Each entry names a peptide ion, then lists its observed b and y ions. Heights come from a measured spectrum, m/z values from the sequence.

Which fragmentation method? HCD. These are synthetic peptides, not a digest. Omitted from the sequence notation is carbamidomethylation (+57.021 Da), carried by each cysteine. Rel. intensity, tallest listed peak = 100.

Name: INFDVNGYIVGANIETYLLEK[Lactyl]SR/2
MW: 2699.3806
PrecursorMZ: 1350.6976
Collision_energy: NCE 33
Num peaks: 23
175.119 16 y(1)
228.134 38 b(2)
262.151 12 y(2)
375.203 11 b(3)
462.267 28 y(3)
490.230 19 b(4)
589.298 6 b(5)
591.310 19 y(4)
704.394 20 y(5)
760.362 9 b(7)
817.478 15 y(6)
923.426 10 b(8)
980.541 9 y(7)
1081.589 24 y(8)
1210.631 25 y(9)
1323.715 13 y(10)
1437.758 29 y(11)
1508.796 19 y(12)
1565.817 100 y(13)
1664.885 76 y(14)
1777.969 34 y(15)
1941.033 7 y(16)
1998.054 7 y(17)

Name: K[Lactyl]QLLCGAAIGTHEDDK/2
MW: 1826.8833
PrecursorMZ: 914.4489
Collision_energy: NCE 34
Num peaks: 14
147.113 13 y(1)
262.140 14 y(2)
329.182 100 b(2)
377.167 4 y(3)
442.266 87 b(3)
506.209 9 y(4)
555.350 9 b(4)
643.268 27 y(5)
744.316 12 y(6)
801.337 48 y(7)
914.421 30 y(8)
985.458 26 y(9)
1056.496 9 y(10)
1113.517 42 y(11)

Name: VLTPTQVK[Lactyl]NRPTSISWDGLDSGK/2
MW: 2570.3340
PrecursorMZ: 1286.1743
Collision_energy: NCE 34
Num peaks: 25
147.113 12 y(1)
204.134 25 y(2)
213.160 48 b(2)
291.166 99 y(3)
314.207 15 b(3)
406.193 52 y(4)
519.277 11 y(5)
576.299 100 y(6)
640.366 6 b(6)
691.326 32 y(7)
877.405 18 y(8)
964.437 34 y(9)
1077.521 8 y(10)
1129.574 78 y(20)++
1180.098 28 y(21)++
1209.695 18 b(10)
1362.654 12 y(13)
1407.795 5 b(12)
1607.911 10 b(14)
1632.798 19 y(15)
1694.944 7 b(15)
1832.914 12 y(16)
1881.023 5 b(16)
1931.982 9 y(17)
1996.050 22 b(17)

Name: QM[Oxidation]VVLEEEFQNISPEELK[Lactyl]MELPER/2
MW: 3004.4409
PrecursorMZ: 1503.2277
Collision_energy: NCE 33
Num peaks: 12
175.119 29 y(1)
401.214 100 y(3)
514.298 61 y(4)
643.341 25 y(5)
774.381 39 y(6)
974.498 17 y(7)
1087.582 8 y(8)
1216.624 7 y(9)
1442.720 65 y(11)
1529.752 87 y(12)
1642.836 8 y(13)
1756.879 15 y(14)

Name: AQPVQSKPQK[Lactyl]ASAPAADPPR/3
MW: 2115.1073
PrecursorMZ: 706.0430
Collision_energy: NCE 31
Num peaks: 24
175.119 32 y(1)
200.103 42 b(2)
272.172 4 y(2)
278.148 1 y(5)++
297.156 2 b(3)
362.193 10 y(7)++
369.224 100 y(3)
397.711 5 y(8)++
555.289 1 y(5)
582.822 1 b(10)++
618.341 2 b(11)++
626.326 2 y(6)
689.360 31 y(13)++
697.375 6 b(13)++
723.378 23 y(7)
753.407 4 y(14)++
794.416 9 y(8)
796.923 1 y(15)++
860.952 6 y(16)++
881.448 5 y(9)
910.487 9 y(17)++
952.485 7 y(10)
959.013 19 y(18)++
1377.712 16 y(13)

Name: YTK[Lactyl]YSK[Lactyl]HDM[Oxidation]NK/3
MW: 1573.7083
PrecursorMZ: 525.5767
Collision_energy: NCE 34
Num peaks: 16
147.113 33 y(1)
261.156 29 y(2)
265.118 35 b(2)
330.642 18 y(5)++
408.191 46 y(3)
430.700 15 y(6)++
465.234 34 b(3)
474.216 28 y(7)++
523.218 54 y(4)
555.748 83 y(8)++
655.806 100 y(9)++
660.277 80 y(5)
706.330 69 y(10)++
860.393 18 y(6)
947.425 78 y(7)
1110.488 88 y(8)

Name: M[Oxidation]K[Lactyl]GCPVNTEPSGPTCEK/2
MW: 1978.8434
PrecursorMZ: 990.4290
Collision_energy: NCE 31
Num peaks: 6
147.113 33 y(1)
276.155 8 y(2)
348.159 100 b(2)
405.180 28 b(3)
601.763 4 b(10)++
1004.435 14 y(9)